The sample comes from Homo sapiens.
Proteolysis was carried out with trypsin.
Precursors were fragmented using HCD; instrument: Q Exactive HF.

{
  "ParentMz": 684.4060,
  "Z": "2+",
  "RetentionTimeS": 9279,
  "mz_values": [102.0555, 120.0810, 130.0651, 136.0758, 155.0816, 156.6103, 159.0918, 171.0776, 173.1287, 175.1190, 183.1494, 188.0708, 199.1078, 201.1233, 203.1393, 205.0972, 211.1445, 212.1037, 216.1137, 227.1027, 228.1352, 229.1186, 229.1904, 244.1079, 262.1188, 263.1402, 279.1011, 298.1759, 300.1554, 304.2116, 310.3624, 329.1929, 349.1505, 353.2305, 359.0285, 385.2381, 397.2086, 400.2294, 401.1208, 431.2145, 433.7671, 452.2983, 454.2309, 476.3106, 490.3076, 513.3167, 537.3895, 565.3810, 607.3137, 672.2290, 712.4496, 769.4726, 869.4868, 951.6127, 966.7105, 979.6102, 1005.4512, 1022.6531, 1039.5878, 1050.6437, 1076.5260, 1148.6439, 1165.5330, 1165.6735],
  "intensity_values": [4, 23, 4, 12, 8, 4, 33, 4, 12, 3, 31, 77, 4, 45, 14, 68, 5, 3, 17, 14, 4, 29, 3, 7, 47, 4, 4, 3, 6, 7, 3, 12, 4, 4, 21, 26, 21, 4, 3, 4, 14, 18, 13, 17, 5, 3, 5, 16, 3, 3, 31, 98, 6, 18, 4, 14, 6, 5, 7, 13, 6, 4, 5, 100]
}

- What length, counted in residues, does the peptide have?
  Number of residues: 13.

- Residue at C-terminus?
  Alanine (A).

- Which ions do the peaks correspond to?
  203.1393	y2
353.2305	b3
452.2983	b4
565.3810	b5
712.4496	b6
769.4726	b7
385.2381	b7^2+
433.7671	b8^2+
979.6102	b9
490.3076	b9^2+
1050.6437	b10
1165.6735	b11
300.1554	y3-H2O
1148.6439	b11-NH3
537.3895	a5
951.6127	a9
1022.6531	a10
397.2086	internal PIAD
120.0810	immonium F

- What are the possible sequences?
  1) RPVVLFGPIADIA: 99%